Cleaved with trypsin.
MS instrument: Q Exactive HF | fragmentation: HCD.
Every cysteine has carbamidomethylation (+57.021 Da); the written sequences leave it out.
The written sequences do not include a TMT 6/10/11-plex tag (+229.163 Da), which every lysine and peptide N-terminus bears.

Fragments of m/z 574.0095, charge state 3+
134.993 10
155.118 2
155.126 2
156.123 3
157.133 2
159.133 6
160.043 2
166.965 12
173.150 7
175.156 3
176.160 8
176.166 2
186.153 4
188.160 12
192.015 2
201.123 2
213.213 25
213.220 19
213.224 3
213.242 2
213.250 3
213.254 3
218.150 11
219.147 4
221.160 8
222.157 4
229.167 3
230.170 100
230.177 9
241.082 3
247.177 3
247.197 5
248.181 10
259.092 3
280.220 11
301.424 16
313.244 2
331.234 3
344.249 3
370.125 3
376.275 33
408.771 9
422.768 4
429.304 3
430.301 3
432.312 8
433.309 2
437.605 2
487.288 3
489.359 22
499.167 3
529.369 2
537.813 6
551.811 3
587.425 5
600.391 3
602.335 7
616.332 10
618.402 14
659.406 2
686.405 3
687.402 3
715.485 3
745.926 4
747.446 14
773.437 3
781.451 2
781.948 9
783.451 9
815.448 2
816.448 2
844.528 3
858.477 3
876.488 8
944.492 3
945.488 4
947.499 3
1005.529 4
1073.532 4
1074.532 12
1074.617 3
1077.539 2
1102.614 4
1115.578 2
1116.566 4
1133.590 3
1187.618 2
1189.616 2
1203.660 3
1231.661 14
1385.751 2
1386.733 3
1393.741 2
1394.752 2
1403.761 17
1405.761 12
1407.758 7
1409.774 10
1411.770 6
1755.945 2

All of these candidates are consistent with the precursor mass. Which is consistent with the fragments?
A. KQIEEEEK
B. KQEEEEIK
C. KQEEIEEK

B: KQEEEEIK.

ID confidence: 99%
Annotation: whole tag at 230.170, y1 at 376.275, y2 at 489.359, b6 at 1231.661, y4 at 747.446, y3 at 618.402, b6++ at 616.332, y5 at 876.488, b1 at 587.425, b5 at 1102.614, b3++ at 422.768, y7-NH3 at 1116.566, y6 at 1005.529, a5 at 1074.617, a6 at 1203.660, y5-H2O at 858.477, b3 at 844.528, b5++ at 551.811, y3-H2O at 600.391, y7 at 1133.590, b2 at 715.485, b4++ at 487.288, y7-H2O at 1115.578